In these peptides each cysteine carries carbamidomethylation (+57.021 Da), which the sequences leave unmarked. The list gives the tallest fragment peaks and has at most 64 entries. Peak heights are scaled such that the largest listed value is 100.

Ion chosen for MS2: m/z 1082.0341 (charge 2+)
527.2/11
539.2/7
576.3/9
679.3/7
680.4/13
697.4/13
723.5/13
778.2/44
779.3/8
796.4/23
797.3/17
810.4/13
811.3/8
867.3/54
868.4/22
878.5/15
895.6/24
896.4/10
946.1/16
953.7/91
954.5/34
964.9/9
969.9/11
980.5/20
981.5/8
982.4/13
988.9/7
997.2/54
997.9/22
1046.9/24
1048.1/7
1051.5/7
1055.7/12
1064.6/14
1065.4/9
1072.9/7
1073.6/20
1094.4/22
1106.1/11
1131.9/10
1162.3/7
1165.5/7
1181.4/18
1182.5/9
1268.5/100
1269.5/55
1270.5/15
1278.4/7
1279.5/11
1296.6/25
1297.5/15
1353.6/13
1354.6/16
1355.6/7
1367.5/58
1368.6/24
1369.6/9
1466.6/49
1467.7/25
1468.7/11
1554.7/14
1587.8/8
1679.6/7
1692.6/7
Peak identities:
m/z 576.3: y5
m/z 679.3: b7-H2O
m/z 680.4: b7-NH3
m/z 796.4: b8
m/z 810.4: y7
m/z 811.3: y7 isotope
m/z 867.3: y8
m/z 868.4: y8 isotope
m/z 878.5: b9-NH3
m/z 895.6: b9
m/z 896.4: b9 isotope
m/z 953.7: y18^2+
m/z 980.5: y9
m/z 981.5: y9 isotope
m/z 982.4: b10
m/z 997.2: y19^2+
m/z 1046.9: y20^2+
m/z 1051.5: b11-H2O
m/z 1072.9: precursor-H2O^2+
m/z 1094.4: y10
m/z 1165.5: b12-H2O
m/z 1181.4: y11
m/z 1182.5: y11 isotope
m/z 1268.5: y12
m/z 1269.5: y12 isotope
m/z 1279.5: b13-NH3
m/z 1296.6: b13
m/z 1297.5: b13 isotope
m/z 1353.6: b14
m/z 1367.5: y13
m/z 1368.6: y13 isotope
m/z 1466.6: y14
m/z 1467.7: y14 isotope
m/z 1587.8: b16
m/z 1679.6: y16
Top candidate: AVSPENVVVSSNIGSFNDAEK
Confidence: confident
Other possibilities: nothing close
Modified residues: none; Molecular formula: C92H147N25O35; Theoretical neutral mass: 2162.0491 Da; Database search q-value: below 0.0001; Protein: BMP family ABC transporter substrate-binding protein (B2M23_09040, A0AAC9QU54); Location: 186-206; Organism: Eubacterium limosum; Precursor neutral mass: 2162.054 Da; Residues whose order the peaks leave open: P4-E5, N6-V7, S15-F16, N17-K21

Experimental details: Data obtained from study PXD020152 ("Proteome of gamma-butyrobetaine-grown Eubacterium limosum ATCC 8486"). The sample material stems from Eubacterium limosum. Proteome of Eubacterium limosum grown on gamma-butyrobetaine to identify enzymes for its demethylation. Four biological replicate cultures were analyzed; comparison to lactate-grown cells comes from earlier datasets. Sample details: strain: ATCC 8486; genome: CP019962.1; material: cells; treatment: gamma-butyrobetaine as growth substrate; dose: 50 mM; medium: defined anaerobic low salt medium. Protein digestion was performed with trypsin. Measurements were performed with Orbitrap Fusion as the instrument. Fragment m/z values are accurate only to about 0.5.